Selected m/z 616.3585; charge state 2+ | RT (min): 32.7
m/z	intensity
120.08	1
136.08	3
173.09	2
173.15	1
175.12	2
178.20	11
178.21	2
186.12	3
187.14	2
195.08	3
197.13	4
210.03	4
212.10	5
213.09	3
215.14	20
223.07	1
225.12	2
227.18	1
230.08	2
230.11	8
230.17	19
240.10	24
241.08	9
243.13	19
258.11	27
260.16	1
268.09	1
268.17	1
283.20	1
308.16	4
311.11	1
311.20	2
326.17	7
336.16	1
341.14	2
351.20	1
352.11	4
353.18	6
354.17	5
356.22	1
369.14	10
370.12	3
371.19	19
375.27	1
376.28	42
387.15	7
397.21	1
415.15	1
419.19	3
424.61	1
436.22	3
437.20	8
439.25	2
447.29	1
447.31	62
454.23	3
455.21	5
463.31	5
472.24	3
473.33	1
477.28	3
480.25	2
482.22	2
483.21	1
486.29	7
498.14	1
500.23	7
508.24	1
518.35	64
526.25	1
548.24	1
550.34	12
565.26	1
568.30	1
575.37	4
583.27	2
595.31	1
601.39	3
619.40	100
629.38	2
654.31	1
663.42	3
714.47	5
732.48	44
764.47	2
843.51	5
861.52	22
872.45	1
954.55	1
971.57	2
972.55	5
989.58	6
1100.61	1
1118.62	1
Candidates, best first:
1. IEQELTAAK(+229.16) | almost certain
Chemical formula: C51[13C]4H95N12[15N]O18
Calculated mass: 1230.7023 Da
Precursor mass error: +0.2 ppm
Order taken from the database: none
Marked peaks:
int. TA 173.09
a2 215.14
b2-H2O 225.12
int. EQ-CO 230.11
tag ion 230.17
int. EQ-H2O 240.10
b2 243.13
int. EQ 258.11
b3-H2O 353.18
b3-NH3 354.17
int. EQE-H2O 369.14
b3 371.19
y1 376.28
int. EQE 387.15
y2 447.31
a4 472.24
b4-H2O 482.22
b4-NH3 483.21
y7-H2O++ 486.29
b4 500.23
y3 518.35
b5-H2O 595.31
y4-H2O 601.39
y4 619.40
y5-H2O 714.47
y5 732.48
y6-H2O 843.51
y6 861.52
y7-H2O 971.57
y7-NH3 972.55
y7 989.58
y8-H2O 1100.61
y8 1118.62

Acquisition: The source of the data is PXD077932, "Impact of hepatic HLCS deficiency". Sample species: Mus musculus. Conditions of this sample: run type: fraction series; material: liver; genotype: Hlcs floxed; time: 24 h fasted; tmt mix: eGFP-injected control and iCre-injected Hlcs liver knockout; fraction: 9. Digestion: trypsin. MS2 spectra: HCD, acquired on Orbitrap Fusion Lumos.